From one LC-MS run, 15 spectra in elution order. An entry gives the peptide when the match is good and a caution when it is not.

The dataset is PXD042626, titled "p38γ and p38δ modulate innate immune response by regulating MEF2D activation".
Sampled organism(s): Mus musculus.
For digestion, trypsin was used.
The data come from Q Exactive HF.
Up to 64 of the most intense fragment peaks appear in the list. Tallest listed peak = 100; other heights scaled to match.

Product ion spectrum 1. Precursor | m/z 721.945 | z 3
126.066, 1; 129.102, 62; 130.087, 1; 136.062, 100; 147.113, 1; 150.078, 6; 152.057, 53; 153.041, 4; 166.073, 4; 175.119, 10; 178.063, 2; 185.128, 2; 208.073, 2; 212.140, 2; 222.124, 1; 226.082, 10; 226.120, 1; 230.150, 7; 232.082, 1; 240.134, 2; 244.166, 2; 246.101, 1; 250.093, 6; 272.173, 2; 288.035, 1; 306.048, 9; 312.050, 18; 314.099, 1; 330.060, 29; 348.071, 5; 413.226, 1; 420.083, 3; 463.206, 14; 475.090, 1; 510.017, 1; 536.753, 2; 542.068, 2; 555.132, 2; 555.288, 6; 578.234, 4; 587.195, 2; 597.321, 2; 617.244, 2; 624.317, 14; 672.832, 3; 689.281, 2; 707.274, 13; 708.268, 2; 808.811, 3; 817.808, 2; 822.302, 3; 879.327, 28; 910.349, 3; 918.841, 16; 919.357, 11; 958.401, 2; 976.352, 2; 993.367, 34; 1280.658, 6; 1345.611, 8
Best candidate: TKSDES[Phospho]GEEKNGDEDC[Carbamidomethyl]QR
ID confidence: 0.65
Runners-up: TKS[Phospho]DESGEEKNGDEDC[Carbamidomethyl]QR, probability 0.35
Protein: La-related protein 1 (Larp1, Q6ZQ58) | Protein's organism: Mus musculus | Observed mass: 2162.813 Da
Annotation (best match): 175.119 y1, 212.140 b2-18, 230.150 b2, 463.206 y3, 578.234 y4, 617.244 y10-17(2+), 689.281 precursor-98(3+), 707.274 y5, 817.808 y14-98(2+), 822.302 y6, 879.327 y7, 918.841 y16-98(2+), 976.352 y8-17, 993.367 y8

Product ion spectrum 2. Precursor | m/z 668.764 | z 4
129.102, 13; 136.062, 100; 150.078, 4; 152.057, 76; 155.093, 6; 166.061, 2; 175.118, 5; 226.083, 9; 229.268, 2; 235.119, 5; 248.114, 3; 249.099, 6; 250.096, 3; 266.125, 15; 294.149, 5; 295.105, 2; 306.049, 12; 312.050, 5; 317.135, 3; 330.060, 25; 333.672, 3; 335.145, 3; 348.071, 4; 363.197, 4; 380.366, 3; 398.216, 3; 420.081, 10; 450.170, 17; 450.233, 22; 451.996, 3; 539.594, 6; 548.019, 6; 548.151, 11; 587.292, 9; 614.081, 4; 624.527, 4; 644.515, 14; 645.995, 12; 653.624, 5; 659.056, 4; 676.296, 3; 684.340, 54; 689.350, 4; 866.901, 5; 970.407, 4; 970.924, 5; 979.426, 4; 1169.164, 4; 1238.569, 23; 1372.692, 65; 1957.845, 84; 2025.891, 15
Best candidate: HQS[Phospho]DPS[Phospho]EDEDERSTSKPHSTSR
ID confidence: 0.70
Runners-up: HQS[Phospho]DPSEDEDERSTS[Phospho]KPHSTSR, probability 0.10
Protein: Serine/threonine-protein kinase Sgk3 (Sgk3, Q9ERE3) | Protein's organism: Mus musculus | Observed mass: 2671.027 Da
Annotation (best match): 175.118 y1, 248.114 b2-18, 249.099 b2-17, 266.125 b2, 294.149 y5(2+), 333.672 y6-18(2+), 335.145 b3-98, 363.197 y3, 398.216 y7-17(2+), 450.170 b4-98, 450.233 y4, 539.594 y14(3+), 548.151 b4, 587.292 y5, 684.340 y6, 1372.692 y12

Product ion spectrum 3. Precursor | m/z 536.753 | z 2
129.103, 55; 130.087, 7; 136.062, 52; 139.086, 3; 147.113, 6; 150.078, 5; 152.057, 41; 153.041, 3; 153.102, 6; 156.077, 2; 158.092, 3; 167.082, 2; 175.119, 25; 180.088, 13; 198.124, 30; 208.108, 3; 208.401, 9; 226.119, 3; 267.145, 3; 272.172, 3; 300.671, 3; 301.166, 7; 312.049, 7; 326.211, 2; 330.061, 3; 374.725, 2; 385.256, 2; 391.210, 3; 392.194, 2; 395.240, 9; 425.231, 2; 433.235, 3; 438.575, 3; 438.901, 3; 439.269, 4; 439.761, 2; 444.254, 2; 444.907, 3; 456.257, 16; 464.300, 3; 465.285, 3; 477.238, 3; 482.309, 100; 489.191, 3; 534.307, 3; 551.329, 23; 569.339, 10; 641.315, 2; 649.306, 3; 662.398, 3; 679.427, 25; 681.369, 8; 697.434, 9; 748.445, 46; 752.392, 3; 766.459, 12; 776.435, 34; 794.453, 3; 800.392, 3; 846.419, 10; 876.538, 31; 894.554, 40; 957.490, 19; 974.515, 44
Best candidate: KS[Phospho]KS[Phospho]PPLR
ID confidence: 0.99
PTMs: phosphorylation on S2 and phosphorylation on S4 | Calculated monoisotopic mass: 1071.4879 Da | Observed mass: 1071.491 Da
Annotation: 158.092 y1-17, 175.119 y1, 198.124 b2-98, 385.256 y3, 464.300 y4-18, 465.285 y4-17, 482.309 y4, 551.329 y5-98, 649.306 y5, 679.427 y6-98, 800.392 b7-98, 846.419 y7-98

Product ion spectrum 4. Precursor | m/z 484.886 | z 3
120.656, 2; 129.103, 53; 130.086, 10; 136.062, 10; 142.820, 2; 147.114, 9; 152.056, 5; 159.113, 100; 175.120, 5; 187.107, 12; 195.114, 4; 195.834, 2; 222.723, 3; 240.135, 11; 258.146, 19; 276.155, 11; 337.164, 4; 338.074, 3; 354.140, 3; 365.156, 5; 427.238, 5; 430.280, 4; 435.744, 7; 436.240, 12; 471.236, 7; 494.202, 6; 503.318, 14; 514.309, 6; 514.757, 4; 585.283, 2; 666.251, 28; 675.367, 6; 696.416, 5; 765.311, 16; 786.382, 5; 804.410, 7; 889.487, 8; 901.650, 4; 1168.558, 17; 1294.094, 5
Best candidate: SVS[Phospho]ASHEGDVKEK
ID confidence: 0.85
Runners-up: SVSAS[Phospho]HEGDVKEK, probability 0.10
PTMs: phosphorylation on S3 | Calculated monoisotopic mass: 1451.6294 Da | Protein: Delta(14)-sterol reductase LBR (Lbr, Q3U9G9) | Protein's organism: Mus musculus | Observed mass: 1451.636 Da
Annotation (best match): 129.103 y1-18, 130.086 y1-17, 147.114 y1, 159.113 a2, 187.107 b2, 258.146 y2-18, 276.155 y2, 354.140 internal-SHE, 471.236 y8(2+), 503.318 y4, 514.757 y9(2+), 675.367 y6, 804.410 y7, 1168.558 y11-98

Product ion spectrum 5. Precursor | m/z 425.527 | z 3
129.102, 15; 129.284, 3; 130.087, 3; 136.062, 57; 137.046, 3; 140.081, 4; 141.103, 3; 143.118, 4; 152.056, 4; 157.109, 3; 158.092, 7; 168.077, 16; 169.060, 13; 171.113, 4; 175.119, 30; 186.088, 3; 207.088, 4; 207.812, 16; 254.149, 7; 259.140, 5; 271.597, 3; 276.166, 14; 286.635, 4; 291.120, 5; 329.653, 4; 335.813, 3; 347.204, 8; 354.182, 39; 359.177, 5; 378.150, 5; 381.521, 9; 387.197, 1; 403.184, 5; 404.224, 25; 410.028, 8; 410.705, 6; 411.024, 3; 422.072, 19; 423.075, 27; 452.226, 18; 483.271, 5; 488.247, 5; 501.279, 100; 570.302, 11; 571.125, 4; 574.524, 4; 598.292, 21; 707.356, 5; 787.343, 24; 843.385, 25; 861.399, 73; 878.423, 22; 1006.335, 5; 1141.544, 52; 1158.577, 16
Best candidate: QGLGNHS[Phospho]PGATR
ID confidence: 0.99
PTMs: phosphorylation on S7 | Calculated monoisotopic mass: 1273.5565 Da | Protein: Amyloid beta A4 precursor protein-binding family B member 1-interacting protein (Apbb1ip, Q8R5A3) | Protein's organism: Mus musculus | Observed mass: 1273.559 Da
Annotation: 143.118 internal-GL-28, 157.109 y1-18, 158.092 a2, 168.077 b2-18, 169.060 b2-17, 171.113 internal-GL, 175.119 y1, 186.088 b2, 259.140 y2-17, 276.166 y2, 347.204 y3, 354.182 y7-98(2+), 387.197 y4-17, 404.224 y4, 452.226 b5-18, 483.271 y5-18, 501.279 y5, 570.302 y6-98, 707.356 y7-98, 878.423 y9-98

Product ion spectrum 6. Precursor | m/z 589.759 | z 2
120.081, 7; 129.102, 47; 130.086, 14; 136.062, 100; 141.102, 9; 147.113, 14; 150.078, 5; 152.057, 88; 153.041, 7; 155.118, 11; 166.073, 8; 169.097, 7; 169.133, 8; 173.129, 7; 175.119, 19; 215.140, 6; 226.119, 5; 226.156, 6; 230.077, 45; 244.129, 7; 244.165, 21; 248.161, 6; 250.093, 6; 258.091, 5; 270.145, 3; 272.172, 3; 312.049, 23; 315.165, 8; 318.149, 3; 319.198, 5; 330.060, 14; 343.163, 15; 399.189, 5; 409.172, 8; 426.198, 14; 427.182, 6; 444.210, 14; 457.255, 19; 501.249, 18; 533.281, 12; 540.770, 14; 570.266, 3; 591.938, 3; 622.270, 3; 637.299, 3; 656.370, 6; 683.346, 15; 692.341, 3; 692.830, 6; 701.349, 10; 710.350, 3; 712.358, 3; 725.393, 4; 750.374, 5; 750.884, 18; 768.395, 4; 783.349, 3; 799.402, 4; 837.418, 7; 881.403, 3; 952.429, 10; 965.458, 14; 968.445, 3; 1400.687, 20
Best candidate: KDS[Phospho]FSSQATK
ID confidence: 0.50
Runners-up: KDSFS[Phospho]SQATK, probability 0.25; KDSFSS[Phospho]QATK, probability 0.15
Protein: WD repeat-containing protein 91 (Wdr91, Q7TMQ7) | Protein's organism: Mus musculus | Observed mass: 1177.503 Da
Annotation (best match): 120.081 imm. F, 129.102 y1-18, 130.086 y1-17, 147.113 y1, 226.119 b2-18, 244.129 b2, 248.161 y2, 319.198 y3, 540.770 precursor-98(2+), 750.374 y7-18, 768.395 y7, 837.418 y8-98, 952.429 y9-98

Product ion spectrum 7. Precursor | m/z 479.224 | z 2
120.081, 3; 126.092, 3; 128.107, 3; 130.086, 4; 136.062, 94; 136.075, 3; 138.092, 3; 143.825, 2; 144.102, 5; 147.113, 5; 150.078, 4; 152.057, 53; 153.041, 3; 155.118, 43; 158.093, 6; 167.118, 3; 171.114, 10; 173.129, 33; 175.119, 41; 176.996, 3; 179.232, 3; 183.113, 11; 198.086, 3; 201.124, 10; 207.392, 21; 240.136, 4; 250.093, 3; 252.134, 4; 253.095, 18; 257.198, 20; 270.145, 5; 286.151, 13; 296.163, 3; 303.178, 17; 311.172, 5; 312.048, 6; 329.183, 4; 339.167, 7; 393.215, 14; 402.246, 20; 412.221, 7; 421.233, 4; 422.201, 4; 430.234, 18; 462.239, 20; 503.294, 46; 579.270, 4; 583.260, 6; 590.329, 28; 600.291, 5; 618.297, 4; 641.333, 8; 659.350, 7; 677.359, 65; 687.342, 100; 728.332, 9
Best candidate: S[Phospho]ISSTVQR
ID confidence: 0.99
PTMs: phosphorylation on S1 | Calculated monoisotopic mass: 956.4328 Da | Protein: Inactive rhomboid protein 2 (Rhbdf2, Q80WQ6) | Protein's organism: Mus musculus | Observed mass: 956.433 Da
Annotation: 158.093 y1-17, 175.119 y1, 183.113 b2-98, 253.095 a2, 270.145 b3-98, 286.151 y2-17, 303.178 y2, 311.172 internal-TVQ-18, 329.183 internal-TVQ, 402.246 y3, 430.234 precursor-98(2+), 503.294 y4, 590.329 y5, 659.350 y6-18, 677.359 y6

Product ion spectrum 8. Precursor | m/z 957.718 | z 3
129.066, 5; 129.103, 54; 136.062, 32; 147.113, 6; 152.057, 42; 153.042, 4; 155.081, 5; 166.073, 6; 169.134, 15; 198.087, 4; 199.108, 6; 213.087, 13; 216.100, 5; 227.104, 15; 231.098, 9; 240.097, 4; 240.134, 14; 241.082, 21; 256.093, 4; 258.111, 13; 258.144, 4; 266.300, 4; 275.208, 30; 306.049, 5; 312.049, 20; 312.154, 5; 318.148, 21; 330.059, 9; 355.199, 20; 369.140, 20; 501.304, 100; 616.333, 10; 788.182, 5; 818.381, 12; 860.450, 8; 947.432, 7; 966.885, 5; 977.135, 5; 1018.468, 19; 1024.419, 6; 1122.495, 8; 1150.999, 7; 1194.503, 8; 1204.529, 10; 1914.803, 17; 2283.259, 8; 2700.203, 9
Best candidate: EEQSGPVDEKGNDS[Phospho]DGEAESDDPEKK
ID confidence: 0.55
Runners-up: EEQS[Phospho]GPVDEKGNDSDGEAESDDPEKK, probability 0.35
Protein: Vacuolar protein sorting-associated protein 4B (Vps4b, P46467) | Protein's organism: Mus musculus | Observed mass: 2870.132 Da
Annotation (best match): 129.103 y1-18, 147.113 y1, 231.098 a2, 240.097 internal-GEA-18, 241.082 b2-18, 258.111 internal-GEA, 275.208 y2, 312.154 internal-PVD, 355.199 internal-PEK, 369.140 b3-18, 501.304 y4, 616.333 y5, 818.381 y7, 947.432 y8, 1018.468 y9, 1204.529 y11

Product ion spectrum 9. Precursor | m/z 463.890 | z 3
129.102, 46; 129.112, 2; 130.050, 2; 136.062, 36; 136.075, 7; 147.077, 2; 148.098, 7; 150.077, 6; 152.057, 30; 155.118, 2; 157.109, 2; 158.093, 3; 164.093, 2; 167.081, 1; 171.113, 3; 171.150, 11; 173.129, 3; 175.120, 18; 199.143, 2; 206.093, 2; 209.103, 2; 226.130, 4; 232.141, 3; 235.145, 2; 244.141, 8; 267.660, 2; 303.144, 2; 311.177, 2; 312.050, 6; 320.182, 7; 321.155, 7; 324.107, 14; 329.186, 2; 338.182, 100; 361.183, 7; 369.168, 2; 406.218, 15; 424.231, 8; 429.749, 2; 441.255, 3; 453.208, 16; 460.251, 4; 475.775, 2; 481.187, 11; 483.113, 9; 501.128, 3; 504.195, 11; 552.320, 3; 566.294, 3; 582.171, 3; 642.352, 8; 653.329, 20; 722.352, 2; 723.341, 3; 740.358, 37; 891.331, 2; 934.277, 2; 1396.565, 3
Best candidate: RS[Phospho]PTKSSLDYR
ID confidence: 0.95
PTMs: phosphorylation on S2 | Calculated monoisotopic mass: 1388.6449 Da | Protein: RNA-binding protein 14 (Rbm14, Q8C2Q3) | Protein's organism: Mus musculus | Observed mass: 1388.648 Da
Annotation: 129.112 a1, 136.075 imm. Y, 157.109 y1-18, 158.093 y1-17, 175.120 y1, 226.130 b2-98, 320.182 b6-98(2+), 321.155 y2-17, 324.107 b2, 338.182 y2, 369.168 b6(2+), 424.231 b4-98, 453.208 y3, 504.195 b4-18, 552.320 b5-98, 566.294 y4, 653.329 y5, 722.352 y6-18, 740.358 y6

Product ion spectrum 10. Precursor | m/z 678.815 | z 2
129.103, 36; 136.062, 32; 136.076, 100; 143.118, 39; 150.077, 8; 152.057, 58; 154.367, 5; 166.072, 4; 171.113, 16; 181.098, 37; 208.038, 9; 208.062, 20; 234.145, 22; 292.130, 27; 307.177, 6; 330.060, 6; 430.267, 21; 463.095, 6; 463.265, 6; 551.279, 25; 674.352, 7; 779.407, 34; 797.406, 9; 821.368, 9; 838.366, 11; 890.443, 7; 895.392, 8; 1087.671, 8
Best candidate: AVYQGPGSS[Phospho]PVKS
ID confidence: 0.70
Runners-up: AVYQGPGS[Phospho]SPVKS, probability 0.20
Protein: Catechol O-methyltransferase (Comt, O88587) | Protein's organism: Mus musculus | Observed mass: 1355.615 Da
Annotation (best match): 136.076 imm. Y, 143.118 a2, 171.113 b2, 234.145 y2, 430.267 y4, 838.366 y8, 895.392 y9

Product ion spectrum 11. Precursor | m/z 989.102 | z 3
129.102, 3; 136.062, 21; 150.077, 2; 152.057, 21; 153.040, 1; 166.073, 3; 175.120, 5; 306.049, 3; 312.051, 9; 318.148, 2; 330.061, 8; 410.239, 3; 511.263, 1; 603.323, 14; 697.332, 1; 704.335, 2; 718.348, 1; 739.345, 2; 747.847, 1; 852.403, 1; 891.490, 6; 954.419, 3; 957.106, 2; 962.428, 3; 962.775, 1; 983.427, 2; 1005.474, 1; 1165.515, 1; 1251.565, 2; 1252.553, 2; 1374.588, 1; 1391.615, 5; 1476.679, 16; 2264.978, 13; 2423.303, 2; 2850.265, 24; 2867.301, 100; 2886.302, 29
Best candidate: RGPAEGEEAGPAERS[Phospho]PEC[Carbamidomethyl]STVDGGSQVR
ID confidence: 0.85
PTMs: phosphorylation on S15 and carbamidomethylation on C18 | Calculated monoisotopic mass: 2964.2669 Da | Protein: Protein phosphatase 1 regulatory subunit 12C (Ppp1r12c, Q3UMT1) | Protein's organism: Mus musculus | Observed mass: 2964.284 Da
Annotation: 175.120 y1, 511.263 b5, 603.323 y6, 697.332 b7, 704.335 b14(2+), 718.348 y7, 954.419 b10, 983.427 precursor-17(3+), 1165.515 y11, 1251.565 b13, 1374.588 y13-17, 1391.615 y13, 1476.679 b15-98, 2264.978 b22-98

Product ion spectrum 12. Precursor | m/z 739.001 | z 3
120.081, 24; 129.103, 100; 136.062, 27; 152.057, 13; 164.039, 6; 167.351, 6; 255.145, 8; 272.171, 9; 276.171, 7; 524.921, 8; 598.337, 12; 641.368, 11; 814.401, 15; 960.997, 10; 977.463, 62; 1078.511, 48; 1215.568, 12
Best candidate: FKNES[Phospho]NSLHTYSESPAAPR
ID confidence: 0.50
Runners-up: FKNESNS[Phospho]LHTYSESPAAPR, probability 0.40
Observed mass: 2213.981 Da
Annotation (best match): 120.081 imm. F, 255.145 y2-17, 272.171 y2, 276.171 b2, 814.401 y8, 977.463 y9, 1078.511 y10, 1215.568 y11

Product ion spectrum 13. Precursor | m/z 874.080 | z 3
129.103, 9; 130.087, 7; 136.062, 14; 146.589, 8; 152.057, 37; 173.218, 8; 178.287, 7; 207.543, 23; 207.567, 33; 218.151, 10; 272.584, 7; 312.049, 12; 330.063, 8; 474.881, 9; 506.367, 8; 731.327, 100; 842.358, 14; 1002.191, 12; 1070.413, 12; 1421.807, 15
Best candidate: KKEGVILTNENAAS[Phospho]PEQPGDEDAK
ID confidence: 0.55
Observed mass: 2619.218 Da
Annotation: 129.103 b2(2+), 130.087 y1-17, 218.151 y2, 731.327 y7, 842.358 y8-17

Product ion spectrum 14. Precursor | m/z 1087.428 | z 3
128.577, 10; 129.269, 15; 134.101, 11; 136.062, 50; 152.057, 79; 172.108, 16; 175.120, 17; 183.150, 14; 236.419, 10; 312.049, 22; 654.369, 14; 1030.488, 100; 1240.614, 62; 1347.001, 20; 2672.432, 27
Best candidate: ES[Phospho]HAASNDSDS[Phospho]ELEDASDPLSSSDASALHR
ID confidence: 0.10
Runners-up: ES[Phospho]HAASNDS[Phospho]DSELEDASDPLSSSDASALHR, probability 0.10; ES[Phospho]HAASNDSDSELEDAS[Phospho]DPLSSSDASALHR, probability 0.05; ES[Phospho]HAAS[Phospho]NDSDSELEDASDPLSSSDASALHR, probability 0.05
Observed mass: 3259.262 Da
Annotation (best match): 175.120 y1, 654.369 y6, 1030.488 y10, 1240.614 y12

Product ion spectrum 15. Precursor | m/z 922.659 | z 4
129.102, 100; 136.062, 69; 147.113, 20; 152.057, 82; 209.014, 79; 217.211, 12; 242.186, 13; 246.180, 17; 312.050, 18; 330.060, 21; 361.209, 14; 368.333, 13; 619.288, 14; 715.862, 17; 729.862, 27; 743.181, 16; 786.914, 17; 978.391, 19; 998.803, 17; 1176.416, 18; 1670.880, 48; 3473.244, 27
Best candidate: LKC[Carbamidomethyl]GSGPVHISGQHLVAVEEDAES[Phospho]EDEDEEDVK
ID confidence: 0.85
PTMs: carbamidomethylation on C3 and phosphorylation on S24 | Calculated monoisotopic mass: 3686.5931 Da | Protein: Nucleophosmin (Npm1, Q61937) | Protein's organism: Mus musculus | Observed mass: 3686.607 Da
Annotation: 129.102 y1-18, 147.113 y1, 242.186 b2, 246.180 y2, 361.209 y3, 619.288 y5, 729.862 b14(2+), 978.391 y8, 1670.880 b16